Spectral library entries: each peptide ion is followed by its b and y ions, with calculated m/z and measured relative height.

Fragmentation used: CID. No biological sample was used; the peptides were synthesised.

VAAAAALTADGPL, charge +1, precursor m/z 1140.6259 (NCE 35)
384.224 ... 4 <b5>
455.261 ... 11 <b6>
472.240 ... 3 <y5>
568.345 ... 31 <b7>
573.288 ... 12 <y6>
669.393 ... 26 <b8>
686.372 ... 12 <y7>
740.430 ... 51 <b9>
757.409 ... 11 <y8>
828.446 ... 6 <y9>
855.457 ... 75 <b10>
899.483 ... 7 <y10>
912.479 ... 100 <b11>
970.520 ... 9 <y11>
1009.531 ... 8 <b12>

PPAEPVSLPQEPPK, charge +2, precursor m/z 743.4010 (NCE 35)
244.166 ... 9 <y2>
266.150 ... 4 <b3>
341.218 ... 65 <y3>
395.193 ... 41 <b4>
470.261 ... 4 <y4>
492.245 ... 3 <b5>
546.308 ... 8 <y10 2+>
591.314 ... 13 <b6>
598.320 ... 2 <y5>
610.830 ... 2 <y11 2+>
646.348 ... 2 <y12 2+>
678.346 ... 10 <b7>
694.875 ... 22 <y13 2+>
695.372 ... 58 <y6>
791.430 ... 29 <b8>
808.456 ... 8 <y7>
888.483 ... 3 <b9>
895.488 ... 19 <y8>
994.557 ... 5 <y9>
1016.541 ... 9 <b10>
1091.609 ... 100 <y10>
1145.584 ... 68 <b11>
1220.652 ... 8 <y11>
1242.636 ... 3 <b12>
1291.689 ... 8 <y12>
1339.689 ... 1 <b13>
1388.742 ... 4 <y13>

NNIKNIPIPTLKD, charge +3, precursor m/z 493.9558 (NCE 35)
229.093 ... 3 <b2>
262.140 ... 1 <y2>
287.166 ... 41 <y5 2+>
342.177 ... 3 <b3>
349.203 ... 7 <b6 2+>
375.224 ... 1 <y3>
392.234 ... 17 <y7 2+>
397.730 ... 54 <b7 2+>
454.272 ... 65 <b8 2+>
476.271 ... 5 <y4>
553.322 ... 1 <b10 2+>
569.845 ... 3 <y10 2+>
573.324 ... 100 <y5>
584.315 ... 5 <b5>
609.864 ... 1 <b11 2+>
626.387 ... 4 <y11 2+>
673.911 ... 3 <b12 2+>
683.409 ... 1 <y12 2+>
686.408 ... 3 <y6>
697.399 ... 18 <b6>
783.461 ... 13 <y7>
907.536 ... 16 <b8>

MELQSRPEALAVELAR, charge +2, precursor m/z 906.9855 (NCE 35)
261.090 ... 1 <b2>
359.240 ... 6 <y3>
374.174 ... 3 <b3>
488.283 ... 3 <y4>
502.233 ... 1 <b4>
587.351 ... 1 <y5>
589.265 ... 1 <b5>
613.814 ... 5 <b11 2+>
656.373 ... 2 <y12 2+>
658.388 ... 6 <y6>
663.348 ... 2 <b12 2+>
720.402 ... 3 <y13 2+>
727.869 ... 1 <b13 2+>
745.366 ... 15 <b6>
771.472 ... 4 <y7>
776.944 ... 100 <y14 2+>
819.930 ... 1 <b15 2+>
841.465 ... 2 <y15 2+>
842.419 ... 31 <b7>
971.461 ... 17 <b8>
1042.499 ... 5 <b9>
1068.605 ... 60 <y10>
1155.583 ... 7 <b10>
1226.620 ... 6 <b11>
1325.688 ... 7 <b12>
1454.731 ... 20 <b13>
1567.815 ... 3 <b14>
1638.852 ... 11 <b15>

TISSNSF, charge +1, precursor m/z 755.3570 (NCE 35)
253.118 ... 2 <y2>
302.171 ... 6 <b3>
367.161 ... 8 <y3>
389.203 ... 3 <b4>
454.193 ... 9 <y4>
503.246 ... 26 <b5>
541.225 ... 100 <y5>
590.278 ... 45 <b6>

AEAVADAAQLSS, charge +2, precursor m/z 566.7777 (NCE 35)
193.082 ... 6 <y2>
201.087 ... 5 <b2>
272.124 ... 6 <b3>
306.166 ... 8 <y3>
371.193 ... 14 <b4>
434.225 ... 22 <y4>
442.230 ... 15 <b5>
505.262 ... 40 <y5>
557.257 ... 100 <b6>
576.299 ... 9 <y6>
628.294 ... 17 <b7>
691.326 ... 21 <y7>
699.331 ... 27 <b8>
762.363 ... 19 <y8>
827.389 ... 23 <b9>
861.431 ... 5 <y9>
932.468 ... 5 <y10>
940.473 ... 33 <b10>
1027.505 ... 8 <b11>